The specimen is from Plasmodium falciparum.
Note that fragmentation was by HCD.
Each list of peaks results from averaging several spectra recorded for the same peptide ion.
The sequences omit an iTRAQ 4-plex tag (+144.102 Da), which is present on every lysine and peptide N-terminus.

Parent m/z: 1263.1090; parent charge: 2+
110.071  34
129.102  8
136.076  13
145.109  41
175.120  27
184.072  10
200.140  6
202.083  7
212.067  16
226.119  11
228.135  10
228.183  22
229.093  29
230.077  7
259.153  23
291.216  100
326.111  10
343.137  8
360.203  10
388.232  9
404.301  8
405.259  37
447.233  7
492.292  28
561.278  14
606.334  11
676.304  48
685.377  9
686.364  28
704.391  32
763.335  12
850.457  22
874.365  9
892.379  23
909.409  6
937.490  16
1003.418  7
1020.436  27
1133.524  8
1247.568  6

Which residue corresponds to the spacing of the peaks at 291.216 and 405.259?
It works out to 114.043, which fits asparagine (N) (residue mass 114.043).

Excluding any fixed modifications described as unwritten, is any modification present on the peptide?
No, none to report.

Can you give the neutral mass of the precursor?
2524.203 Da, the result of (m/z minus 1.00728) times 2.

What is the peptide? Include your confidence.
NTSNDSEQINNNLSFPNSNK (0.99)

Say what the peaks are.
145.11 -> whole tag, 184.07 -> internal SN-H2O, 200.14 -> internal IN-CO, 202.08 -> internal SN, 228.14 -> internal IN, 229.09 -> internal NN, 230.08 -> internal ND, 259.15 -> b1, 291.22 -> y1, 343.14 -> internal NNN, 360.20 -> b2, 388.23 -> y2-NH3, 405.26 -> y2, 447.23 -> b3, 492.29 -> y3, 561.28 -> b4, 606.33 -> y4, 676.30 -> b5, 685.38 -> y5-H2O, 686.36 -> y5-NH3, 763.34 -> b6, 850.46 -> y6, 874.37 -> b7-H2O, 892.38 -> b7, 937.49 -> y7, 1003.42 -> b8-NH3, 1020.44 -> b8, 1133.52 -> b9, 1247.57 -> b10

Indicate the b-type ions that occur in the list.
b1, b2, b3, b4, b5, b6, b7, b8, b9 and b10.

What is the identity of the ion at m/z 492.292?
Ion y3 is the peak at m/z 492.292: the last 3 residues (SNK), charge 1+.